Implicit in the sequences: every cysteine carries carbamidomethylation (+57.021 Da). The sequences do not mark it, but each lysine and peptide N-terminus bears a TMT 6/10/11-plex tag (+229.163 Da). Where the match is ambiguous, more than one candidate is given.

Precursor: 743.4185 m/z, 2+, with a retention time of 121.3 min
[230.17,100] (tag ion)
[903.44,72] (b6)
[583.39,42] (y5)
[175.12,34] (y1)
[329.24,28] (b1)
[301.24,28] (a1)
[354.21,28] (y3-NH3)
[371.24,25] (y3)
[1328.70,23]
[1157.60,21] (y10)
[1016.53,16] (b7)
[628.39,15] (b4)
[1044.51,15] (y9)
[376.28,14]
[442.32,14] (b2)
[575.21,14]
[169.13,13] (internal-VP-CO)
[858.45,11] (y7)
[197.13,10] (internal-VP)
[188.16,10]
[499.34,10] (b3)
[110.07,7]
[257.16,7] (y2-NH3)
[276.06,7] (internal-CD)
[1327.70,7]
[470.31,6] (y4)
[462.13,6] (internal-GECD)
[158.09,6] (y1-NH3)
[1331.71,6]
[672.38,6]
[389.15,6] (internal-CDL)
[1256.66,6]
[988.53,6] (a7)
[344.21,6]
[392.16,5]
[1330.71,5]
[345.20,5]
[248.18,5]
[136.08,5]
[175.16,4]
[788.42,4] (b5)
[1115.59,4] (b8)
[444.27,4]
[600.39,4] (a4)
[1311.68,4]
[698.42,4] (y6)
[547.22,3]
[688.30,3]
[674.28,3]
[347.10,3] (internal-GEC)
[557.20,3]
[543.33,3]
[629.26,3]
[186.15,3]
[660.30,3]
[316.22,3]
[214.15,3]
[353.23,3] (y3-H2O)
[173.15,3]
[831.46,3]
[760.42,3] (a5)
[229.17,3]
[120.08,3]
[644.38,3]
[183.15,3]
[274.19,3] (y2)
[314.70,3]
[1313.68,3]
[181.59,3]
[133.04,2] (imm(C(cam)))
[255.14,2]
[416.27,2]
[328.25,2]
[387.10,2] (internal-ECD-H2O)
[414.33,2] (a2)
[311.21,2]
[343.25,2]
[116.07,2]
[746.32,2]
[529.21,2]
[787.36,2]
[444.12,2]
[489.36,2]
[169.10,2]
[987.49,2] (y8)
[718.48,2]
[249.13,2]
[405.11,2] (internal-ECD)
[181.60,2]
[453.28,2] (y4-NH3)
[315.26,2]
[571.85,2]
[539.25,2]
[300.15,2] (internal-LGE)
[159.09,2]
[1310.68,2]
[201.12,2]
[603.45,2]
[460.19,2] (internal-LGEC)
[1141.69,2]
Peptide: VLGECDLVPVR
Reliability: 99%
Mods: only the fixed ones; Chemical formula: C62[13C]4H113N16[15N]O19S; Precursor error: +0.0 ppm; Matched intensity: 71%; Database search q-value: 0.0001; Neutral mass: 1484.822 Da

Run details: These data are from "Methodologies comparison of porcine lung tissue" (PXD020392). The analysed material came from Sus scrofa domesticus. Sample details: material: lung tissue; tmt mix: control and hydrogen sulfide inhalation lung samples; fraction: fraction 4. Protein cleavage by trypsin. Spectra from Orbitrap Fusion Lumos, fragmentation method HCD.